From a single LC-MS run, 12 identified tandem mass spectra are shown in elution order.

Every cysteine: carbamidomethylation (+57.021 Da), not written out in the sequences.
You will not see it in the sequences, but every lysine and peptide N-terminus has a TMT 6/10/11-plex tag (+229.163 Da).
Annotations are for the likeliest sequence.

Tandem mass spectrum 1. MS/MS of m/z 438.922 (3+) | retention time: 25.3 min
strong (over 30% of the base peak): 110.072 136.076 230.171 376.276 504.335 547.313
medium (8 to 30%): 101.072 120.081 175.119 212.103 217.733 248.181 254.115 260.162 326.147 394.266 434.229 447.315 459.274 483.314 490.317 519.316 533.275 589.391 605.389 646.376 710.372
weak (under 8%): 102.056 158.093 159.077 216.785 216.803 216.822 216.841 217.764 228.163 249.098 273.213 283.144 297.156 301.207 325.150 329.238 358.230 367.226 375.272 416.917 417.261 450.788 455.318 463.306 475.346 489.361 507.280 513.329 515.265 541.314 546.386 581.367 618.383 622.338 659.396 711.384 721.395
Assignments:
376.276: y1
447.315: y2
504.335: y3
605.389: y4
434.229: b2
547.313: b3
710.372: b4
483.314: b3-64
646.376: b4-64
519.316: a3
136.076: imm(Y)
230.171: cleaved tag
Proposed peptide: M[+15.9949]GIYTGAK, 99%
Calculated mass: 1313.7419 Da; Bond coverage: 6 of 7; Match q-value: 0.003; Species: Rattus norvegicus

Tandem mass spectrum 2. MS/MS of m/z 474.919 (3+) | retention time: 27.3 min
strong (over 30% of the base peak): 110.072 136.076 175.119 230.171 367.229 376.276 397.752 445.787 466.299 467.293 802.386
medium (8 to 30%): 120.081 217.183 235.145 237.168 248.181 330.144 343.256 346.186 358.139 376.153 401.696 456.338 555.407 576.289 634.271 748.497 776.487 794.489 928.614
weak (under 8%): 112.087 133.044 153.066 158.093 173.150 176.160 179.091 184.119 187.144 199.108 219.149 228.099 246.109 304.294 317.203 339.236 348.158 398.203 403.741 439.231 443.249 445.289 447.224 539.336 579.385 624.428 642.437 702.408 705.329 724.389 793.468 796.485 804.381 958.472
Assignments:
175.119: y1
346.186: y3
634.271: y5
343.256: b1
456.338: b2
555.407: b3
642.437: b4
158.093: y1-17
624.428: b4-18
112.087: imm(R-17)
133.044: imm(C(cam))
230.171: cleaved tag
Proposed peptide: LLVSM[+15.9949]CQGNR, 90%
Calculated mass: 1421.7322 Da; Bond coverage: 7 of 9; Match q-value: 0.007; Species: Rattus norvegicus
Probable second peptide in the scan: HVLSGTLGVPEHTYR (4+, m/z 474.51): y3 439.231, b2 466.299, y4 576.289, b3 579.385, y5 705.329, y6 802.386, y8 958.472

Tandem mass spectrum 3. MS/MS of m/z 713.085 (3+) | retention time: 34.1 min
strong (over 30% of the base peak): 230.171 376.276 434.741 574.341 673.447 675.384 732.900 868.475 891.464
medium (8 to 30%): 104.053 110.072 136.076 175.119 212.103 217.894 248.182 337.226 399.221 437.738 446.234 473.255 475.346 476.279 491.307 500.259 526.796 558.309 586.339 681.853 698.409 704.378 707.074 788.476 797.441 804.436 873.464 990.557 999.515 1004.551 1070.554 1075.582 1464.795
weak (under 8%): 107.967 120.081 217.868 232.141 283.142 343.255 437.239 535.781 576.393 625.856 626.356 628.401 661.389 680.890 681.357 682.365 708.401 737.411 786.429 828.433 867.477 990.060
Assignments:
376.276: y1
475.346: y2
576.393: y3
673.447: y4
337.226: y4^2
788.476: y5
343.255: b1
628.401: b3
476.279: b6^2
526.796: b7^2
625.856: b9^2
675.384: b10^2
1464.795: b11
732.900: b11^2
707.074: prec-18^3
230.171: cleaved tag
626.356: b9^2 isotope
Proposed peptide: LERPPETPTVDPTVK, 99%
Calculated mass: 2136.2196 Da; Bond coverage: 10 of 14; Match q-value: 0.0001; Species: Rattus norvegicus

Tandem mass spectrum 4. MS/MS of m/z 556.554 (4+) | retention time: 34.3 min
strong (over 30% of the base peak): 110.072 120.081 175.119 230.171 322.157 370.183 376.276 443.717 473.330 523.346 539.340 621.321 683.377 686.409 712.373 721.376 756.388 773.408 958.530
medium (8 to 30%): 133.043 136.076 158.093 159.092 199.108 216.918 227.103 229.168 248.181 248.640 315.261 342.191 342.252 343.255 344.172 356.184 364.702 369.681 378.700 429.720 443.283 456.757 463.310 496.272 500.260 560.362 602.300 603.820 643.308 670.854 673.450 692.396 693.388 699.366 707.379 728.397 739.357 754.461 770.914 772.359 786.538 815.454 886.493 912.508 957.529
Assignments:
376.276: y1
523.346: y2
683.377: y3
342.191: y3^2
621.321: b9^2
670.854: b10^2
721.376: b11^2
770.914: b12^2
712.373: b11-18^2
120.081: imm(F)
133.043: imm(C(cam))
230.171: cleaved tag
Proposed peptide: VTPQREEGDVTVCFK, 90%
Calculated mass: 2222.1771 Da; Bond coverage: 6 of 14; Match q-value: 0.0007; Species: Rattus norvegicus
Probable second peptide in the scan: HEM[+15.9949]LPEFYK (3+, m/z 556.64): b2 496.272, y2 539.340, b3 643.308, y3 686.409, b4 756.388, y4 815.454, y5 912.508

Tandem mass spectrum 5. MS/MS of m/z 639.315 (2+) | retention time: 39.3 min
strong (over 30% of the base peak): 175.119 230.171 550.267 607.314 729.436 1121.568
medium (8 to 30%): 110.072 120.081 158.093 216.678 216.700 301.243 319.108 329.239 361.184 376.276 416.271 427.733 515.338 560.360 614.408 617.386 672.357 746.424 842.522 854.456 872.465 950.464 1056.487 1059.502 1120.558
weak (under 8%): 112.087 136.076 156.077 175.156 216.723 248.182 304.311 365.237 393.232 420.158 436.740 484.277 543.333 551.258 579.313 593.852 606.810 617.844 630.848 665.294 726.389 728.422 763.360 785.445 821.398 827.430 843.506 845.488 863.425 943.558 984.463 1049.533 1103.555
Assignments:
175.119: y1
393.232: b1
579.313: b2
726.389: b3
827.430: b4
158.093: y1-17
821.398: y6-64
365.237: a1
607.314: prec-64^2
112.087: imm(R-17)
120.081: imm(F)
136.076: imm(Y)
230.171: cleaved tag
Proposed peptide: YWFTM[+15.9949]ER, 90%
Calculated mass: 1276.6113 Da; Bond coverage: 5 of 6; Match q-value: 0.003; Species: Rattus norvegicus

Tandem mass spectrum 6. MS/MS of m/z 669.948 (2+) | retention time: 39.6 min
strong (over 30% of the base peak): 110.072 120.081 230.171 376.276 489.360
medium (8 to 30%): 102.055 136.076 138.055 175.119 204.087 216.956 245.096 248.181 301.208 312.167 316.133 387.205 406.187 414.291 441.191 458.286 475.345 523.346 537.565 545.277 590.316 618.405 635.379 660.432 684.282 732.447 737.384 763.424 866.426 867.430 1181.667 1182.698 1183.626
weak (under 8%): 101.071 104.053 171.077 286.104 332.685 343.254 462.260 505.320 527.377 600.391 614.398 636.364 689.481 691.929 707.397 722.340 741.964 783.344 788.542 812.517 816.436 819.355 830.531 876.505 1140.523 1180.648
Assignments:
376.276: y1
475.345: y2
812.517: y5
301.208: b1
414.291: b2
527.377: b3
110.072: imm(H)
230.171: cleaved tag
Proposed peptide: AILSHLVK, 99%
Calculated mass: 1337.8801 Da; Bond coverage: 5 of 7; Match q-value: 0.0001

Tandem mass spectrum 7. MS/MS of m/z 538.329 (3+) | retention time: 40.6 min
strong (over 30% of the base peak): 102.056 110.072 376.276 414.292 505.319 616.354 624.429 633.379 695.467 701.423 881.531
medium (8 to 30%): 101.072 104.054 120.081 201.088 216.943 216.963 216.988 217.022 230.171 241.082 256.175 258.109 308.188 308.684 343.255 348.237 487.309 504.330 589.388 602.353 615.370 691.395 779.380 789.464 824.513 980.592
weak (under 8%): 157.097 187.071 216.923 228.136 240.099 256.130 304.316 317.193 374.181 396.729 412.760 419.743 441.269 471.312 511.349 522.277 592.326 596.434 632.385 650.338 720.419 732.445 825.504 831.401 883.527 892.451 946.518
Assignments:
376.276: y1
505.319: y2
633.379: y3
317.193: y3^2
732.445: y4
789.464: y5
343.255: b1
414.292: b2
511.349: b3
624.429: b4
695.467: b5
824.513: b6
881.531: b7
980.592: b8
487.309: y2-18
615.370: y3-18
616.354: y3-17
308.188: y3-18^2
596.434: a4
157.097: internal GV
187.071: internal EG
201.088: internal AE
228.136: internal VQ
240.099: internal QE-18
258.109: internal QE
101.072: imm(Q)
102.056: imm(E)
230.171: cleaved tag
Proposed peptide: LAPLAEGVQEK, 99%
Calculated mass: 1611.9602 Da; Bond coverage: 10 of 10; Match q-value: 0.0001; Species: Rattus norvegicus

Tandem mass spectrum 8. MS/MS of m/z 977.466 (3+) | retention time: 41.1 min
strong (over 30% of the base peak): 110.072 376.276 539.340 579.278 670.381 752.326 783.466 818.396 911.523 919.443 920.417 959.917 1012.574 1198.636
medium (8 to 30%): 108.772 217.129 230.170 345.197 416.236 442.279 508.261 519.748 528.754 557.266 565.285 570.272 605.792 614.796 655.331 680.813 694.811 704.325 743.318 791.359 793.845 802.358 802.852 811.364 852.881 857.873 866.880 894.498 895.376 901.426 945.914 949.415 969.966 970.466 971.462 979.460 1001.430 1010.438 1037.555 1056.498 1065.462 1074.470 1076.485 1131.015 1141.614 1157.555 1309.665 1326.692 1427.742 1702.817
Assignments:
376.276: y1
539.340: y2
670.381: y3
783.466: y4
911.523: y5
1012.574: y6
1141.614: y7
1198.636: y8
1326.692: y9
1427.742: y10
1702.817: y12
345.197: b1
508.261: b2
655.331: b3
818.396: b4
919.443: b5
1056.498: b6
528.754: b6^2
1157.555: b7
579.278: b7^2
614.796: b8^2
694.811: b9^2
752.326: b10^2
802.852: b11^2
866.880: b12^2
959.917: b14^2
1010.438: b15^2
1074.470: b16^2
1131.015: b17^2
894.498: y5-17
1309.665: y9-17
901.426: b5-18
519.748: b6-18^2
570.272: b7-18^2
605.792: b8-18^2
743.318: b10-18^2
793.845: b11-18^2
857.873: b12-18^2
1001.430: b15-18^2
1065.462: b16-18^2
971.462: prec-18^3
110.072: imm(H)
230.170: cleaved tag
Proposed peptide: DYFYTHTACDTQGETQLMYK, 99%
Calculated mass: 2929.3668 Da; Bond coverage: 19 of 19; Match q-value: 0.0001; Species: Rattus norvegicus

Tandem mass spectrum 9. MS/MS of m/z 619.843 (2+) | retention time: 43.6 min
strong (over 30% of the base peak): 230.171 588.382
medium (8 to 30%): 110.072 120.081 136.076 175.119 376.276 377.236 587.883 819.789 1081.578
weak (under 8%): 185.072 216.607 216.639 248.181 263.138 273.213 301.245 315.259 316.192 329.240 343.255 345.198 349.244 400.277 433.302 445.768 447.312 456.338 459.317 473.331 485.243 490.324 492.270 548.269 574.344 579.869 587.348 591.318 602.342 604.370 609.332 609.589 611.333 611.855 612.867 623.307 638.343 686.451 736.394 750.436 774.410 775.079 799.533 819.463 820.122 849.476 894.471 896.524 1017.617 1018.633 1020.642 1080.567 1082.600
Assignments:
175.119: y1
345.198: b1
492.270: b2
623.307: b3
736.394: b4
849.476: b5
611.333: prec-17^2
120.081: imm(F)
230.171: cleaved tag
Proposed peptide: DFMLITNR, 90%
Calculated mass: 1237.6692 Da; Bond coverage: 6 of 7; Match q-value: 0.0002

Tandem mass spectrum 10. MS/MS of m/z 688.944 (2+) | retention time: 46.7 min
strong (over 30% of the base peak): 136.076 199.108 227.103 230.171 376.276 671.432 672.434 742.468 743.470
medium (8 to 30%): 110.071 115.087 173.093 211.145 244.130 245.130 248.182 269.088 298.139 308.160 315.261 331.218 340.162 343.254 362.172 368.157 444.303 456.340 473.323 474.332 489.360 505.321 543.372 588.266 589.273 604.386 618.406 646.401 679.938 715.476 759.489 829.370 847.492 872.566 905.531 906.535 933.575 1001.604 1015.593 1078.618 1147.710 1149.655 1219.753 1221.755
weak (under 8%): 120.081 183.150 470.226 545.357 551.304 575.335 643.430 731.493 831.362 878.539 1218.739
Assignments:
376.276: y1
505.321: y2
618.406: y3
731.493: y4
933.575: y6
331.218: b1
444.303: b2
545.357: b3
646.401: b4
759.489: b5
872.566: b6
1001.604: b7
679.938: prec-18^2
230.171: cleaved tag
Proposed peptide: TLTTLLEK, 90%
Calculated mass: 1375.8692 Da; Bond coverage: 7 of 7; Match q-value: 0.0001; Species: Rattus norvegicus

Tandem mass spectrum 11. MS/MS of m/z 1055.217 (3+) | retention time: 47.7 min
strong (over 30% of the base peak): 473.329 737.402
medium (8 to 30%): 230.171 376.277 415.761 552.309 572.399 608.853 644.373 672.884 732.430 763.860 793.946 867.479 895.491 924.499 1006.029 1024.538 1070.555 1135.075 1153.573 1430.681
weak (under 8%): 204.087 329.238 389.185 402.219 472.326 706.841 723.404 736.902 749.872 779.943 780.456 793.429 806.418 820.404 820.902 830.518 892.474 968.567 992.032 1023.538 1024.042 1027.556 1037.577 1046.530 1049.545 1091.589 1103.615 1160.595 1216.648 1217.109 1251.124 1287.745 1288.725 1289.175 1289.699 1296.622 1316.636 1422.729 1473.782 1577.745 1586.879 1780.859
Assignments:
376.277: y1
473.329: y2
572.399: y3
732.430: y4
895.491: y5
1024.538: y6
1153.573: y7
1316.636: y8
1430.681: y9
1577.745: y10
830.518: b3
415.761: b3^2
1103.615: b6
552.309: b6^2
608.853: b7^2
1287.745: b8
644.373: b8^2
672.884: b9^2
1473.782: b10
737.402: b10^2
1586.879: b11
793.946: b11^2
867.479: b12^2
924.499: b13^2
1006.029: b14^2
1070.555: b15^2
1135.075: b16^2
1296.622: b18^2
706.841: y9-18^2
1049.545: prec-17^3
230.171: cleaved tag
Proposed peptide: KQDSADLAGEIFNYEEYCVPK, 99%
Calculated mass: 3162.6152 Da; Bond coverage: 16 of 20; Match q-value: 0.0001; Species: Rattus norvegicus

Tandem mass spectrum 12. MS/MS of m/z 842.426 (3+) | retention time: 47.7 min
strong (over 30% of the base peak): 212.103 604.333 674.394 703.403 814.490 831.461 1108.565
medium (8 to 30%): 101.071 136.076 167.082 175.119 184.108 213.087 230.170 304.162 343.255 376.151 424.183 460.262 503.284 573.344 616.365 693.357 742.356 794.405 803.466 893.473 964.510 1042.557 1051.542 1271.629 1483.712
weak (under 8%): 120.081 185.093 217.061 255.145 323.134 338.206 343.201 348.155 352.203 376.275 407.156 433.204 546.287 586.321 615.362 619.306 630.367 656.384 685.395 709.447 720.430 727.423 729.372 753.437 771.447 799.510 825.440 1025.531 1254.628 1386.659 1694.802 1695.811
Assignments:
175.119: y1
304.162: y2
433.204: y3
546.287: y4
693.357: y5
794.405: y6
893.473: y7
964.510: y8
1051.542: y9
1108.565: y10
1271.629: y11
1386.659: y12
1483.712: y13
742.356: y13^2
1694.802: y15
343.255: b1
503.284: b2
604.333: b3
703.403: b4
831.461: b5
1042.557: b7
1254.628: b9
586.321: b3-18
685.395: b4-18
1025.531: b7-17
803.466: a5
184.108: internal PN-28
185.093: internal PD-28
212.103: internal PN
213.087: internal PD
376.151: internal PDY
424.183: internal PNPD
101.071: imm(Q)
120.081: imm(F)
136.076: imm(Y)
230.170: cleaved tag
1695.811: y15 isotope
Proposed peptide: ICTVQPNPDYGSAVTFLEER, 99%
Calculated mass: 2524.2471 Da; Bond coverage: 18 of 19; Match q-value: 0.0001

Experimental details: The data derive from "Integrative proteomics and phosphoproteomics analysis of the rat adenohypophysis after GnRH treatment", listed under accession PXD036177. Sample: Rattus norvegicus. The sample: material: adenohypophysis; multiplexed conditions: negative control and GnRH (gonadorelin) treated. Protein digestion was performed with trypsin. MS2 spectra: HCD, acquired on Q Exactive HF.